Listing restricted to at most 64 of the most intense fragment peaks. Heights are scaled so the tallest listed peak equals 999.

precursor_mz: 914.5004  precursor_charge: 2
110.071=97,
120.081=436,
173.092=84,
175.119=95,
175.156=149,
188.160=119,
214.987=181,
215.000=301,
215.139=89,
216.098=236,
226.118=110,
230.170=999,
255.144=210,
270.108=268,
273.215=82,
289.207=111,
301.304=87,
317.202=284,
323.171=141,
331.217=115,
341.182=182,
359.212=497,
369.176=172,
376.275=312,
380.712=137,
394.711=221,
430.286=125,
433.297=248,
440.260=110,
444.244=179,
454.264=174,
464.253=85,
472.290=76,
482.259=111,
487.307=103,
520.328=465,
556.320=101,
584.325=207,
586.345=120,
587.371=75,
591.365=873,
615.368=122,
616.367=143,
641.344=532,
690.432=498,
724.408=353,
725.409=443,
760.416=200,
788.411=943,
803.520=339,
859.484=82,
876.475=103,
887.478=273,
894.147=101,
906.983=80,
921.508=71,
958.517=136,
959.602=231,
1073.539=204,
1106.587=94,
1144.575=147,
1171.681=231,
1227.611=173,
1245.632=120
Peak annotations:
ion	m/z
imm(F)	120.081
y1	175.119
tag ion	230.170
y2-NH3	255.144
a1	289.207
b1	317.202
b2	430.286
y4	440.260
b3	487.307
a4	587.371
b4	615.368
y7	724.408
b6	876.475
b9-NH3	1144.575
Possible peptides:
  (+229.16)-SLGQFNLDGINPAPR	very strong, 99%
Molecular formula: C78[13C]4H131N22[15N]O24 | Calculated mass: 1826.9842 Da | Precursor neutral mass: 1826.986 Da

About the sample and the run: Proteins were subjected to digestion with trypsin.